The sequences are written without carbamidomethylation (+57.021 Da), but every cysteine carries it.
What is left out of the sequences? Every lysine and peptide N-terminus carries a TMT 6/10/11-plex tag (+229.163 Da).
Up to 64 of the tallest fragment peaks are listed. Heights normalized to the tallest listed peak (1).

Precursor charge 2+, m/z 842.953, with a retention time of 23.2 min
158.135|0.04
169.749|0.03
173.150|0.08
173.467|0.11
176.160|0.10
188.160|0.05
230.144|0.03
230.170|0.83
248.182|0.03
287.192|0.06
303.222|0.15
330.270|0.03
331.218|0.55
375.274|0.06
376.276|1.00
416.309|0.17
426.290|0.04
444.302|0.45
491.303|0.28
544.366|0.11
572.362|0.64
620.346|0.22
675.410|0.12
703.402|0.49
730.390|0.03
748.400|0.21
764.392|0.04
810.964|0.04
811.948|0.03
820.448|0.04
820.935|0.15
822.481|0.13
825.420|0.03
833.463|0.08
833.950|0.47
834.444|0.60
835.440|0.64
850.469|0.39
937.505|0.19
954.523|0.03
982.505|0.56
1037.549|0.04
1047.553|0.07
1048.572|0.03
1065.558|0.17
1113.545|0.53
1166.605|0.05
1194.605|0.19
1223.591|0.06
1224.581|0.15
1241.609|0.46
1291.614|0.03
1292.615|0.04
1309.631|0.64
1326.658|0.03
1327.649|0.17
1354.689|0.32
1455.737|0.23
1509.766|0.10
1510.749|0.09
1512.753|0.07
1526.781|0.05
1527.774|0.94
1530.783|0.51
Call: TIQMFSQEDK
Confidence: firm
Elemental formula: C68[13C]8H123N15[15N]2O23S; Theoretical neutral mass: 1683.8908 Da; Bond coverage: 9 of 9; Protein's organism: Chlamydomonas reinhardtii; Observed mass: 1683.891 Da; Termini: one end was not made by the enzyme; Order taken from the database: none
Peak identities:
* 376.276 = y1+ +K
* 491.303 = y2+ +D
* 620.346 = y3+ +E
* 748.400 = y4+ +Q
* 835.440 = y5+ +S
* 982.505 = y6+ +F
* 1113.545 = y7+ +M
* 1241.609 = y8+ +Q
* 1354.689 = y9+ +I
* 331.218 = b1+ +T
* 444.302 = b2+ +I
* 572.362 = b3+ +Q
* 703.402 = b4+ +M
* 850.469 = b5+ +F
* 937.505 = b6+ +S
* 1065.558 = b7+ +Q
* 1194.605 = b8+ +E
* 1309.631 = b9+ +D
* 730.390 = y4-H2O+
* 1223.591 = y8-H2O+
* 1224.581 = y8-NH3+
* 426.290 = b2-H2O+
* 1047.553 = b7-H2O+
* 1291.614 = b9-H2O+
* 1292.615 = b9-NH3+
* 303.222 = a1+
* 416.309 = a2+
* 544.366 = a3+
* 675.410 = a4+
* 822.481 = a5+
* 1166.605 = a8+
* 833.950 = p-H2O++
* 834.444 = p-NH3++
* 230.170 = whole tag

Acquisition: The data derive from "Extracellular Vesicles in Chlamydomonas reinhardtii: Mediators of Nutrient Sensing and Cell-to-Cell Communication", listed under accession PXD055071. Sample species: Chlamydomonas reinhardtii. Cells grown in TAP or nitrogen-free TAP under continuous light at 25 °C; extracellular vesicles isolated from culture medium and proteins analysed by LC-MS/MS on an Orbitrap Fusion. The sample: material: extracellular vesicles from culture medium. The peptides come from proteins digested with trypsin. MS2 spectra: HCD, acquired on Orbitrap Fusion.